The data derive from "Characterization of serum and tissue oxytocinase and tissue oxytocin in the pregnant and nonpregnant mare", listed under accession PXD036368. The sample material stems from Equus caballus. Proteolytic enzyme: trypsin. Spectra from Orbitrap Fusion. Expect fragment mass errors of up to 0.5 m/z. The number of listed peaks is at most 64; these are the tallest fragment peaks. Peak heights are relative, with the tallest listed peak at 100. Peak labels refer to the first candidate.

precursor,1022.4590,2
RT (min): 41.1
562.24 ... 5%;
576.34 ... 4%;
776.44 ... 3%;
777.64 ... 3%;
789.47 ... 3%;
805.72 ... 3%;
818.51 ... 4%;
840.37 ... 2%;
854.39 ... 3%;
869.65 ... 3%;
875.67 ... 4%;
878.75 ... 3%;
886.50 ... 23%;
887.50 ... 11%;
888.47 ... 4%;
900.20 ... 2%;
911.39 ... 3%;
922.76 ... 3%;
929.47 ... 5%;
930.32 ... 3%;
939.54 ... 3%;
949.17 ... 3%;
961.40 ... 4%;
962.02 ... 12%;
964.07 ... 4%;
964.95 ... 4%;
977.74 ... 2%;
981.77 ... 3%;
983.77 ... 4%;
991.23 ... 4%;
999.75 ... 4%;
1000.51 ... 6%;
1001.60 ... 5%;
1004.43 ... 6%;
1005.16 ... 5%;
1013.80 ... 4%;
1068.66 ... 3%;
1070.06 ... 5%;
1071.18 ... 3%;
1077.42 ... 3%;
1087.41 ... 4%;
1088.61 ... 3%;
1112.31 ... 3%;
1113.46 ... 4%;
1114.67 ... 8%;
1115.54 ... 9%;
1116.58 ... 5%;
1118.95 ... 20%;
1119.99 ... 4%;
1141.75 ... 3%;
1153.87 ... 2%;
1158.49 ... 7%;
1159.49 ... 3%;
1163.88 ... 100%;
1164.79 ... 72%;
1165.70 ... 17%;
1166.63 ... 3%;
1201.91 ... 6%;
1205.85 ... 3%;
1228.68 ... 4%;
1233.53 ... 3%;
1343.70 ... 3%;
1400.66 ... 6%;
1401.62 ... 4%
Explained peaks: 562.24 y5, 789.47 y8, 886.50 y9, 1000.51 y10, 1115.54 y11, 1228.68 y12, 1343.70 y13, 1400.66 y14, 929.47 b8, 1158.49 b10, 911.39 b8-18, 887.50 y9 isotope, 930.32 b8 isotope, 1001.60 y10 isotope, 1116.58 y11 isotope, 1159.49 b10 isotope, 1401.62 y14 isotope
ID: FFDSFGDLS[+27.9949]NPGAVM[+15.9949]GNPK
Probability: 80%
Alternatives: FFDSFGDLS[+27.9949]NPGAVMGNP[+15.9949]K - 5%
The fragments leave the site open.
Taxon: Equus caballus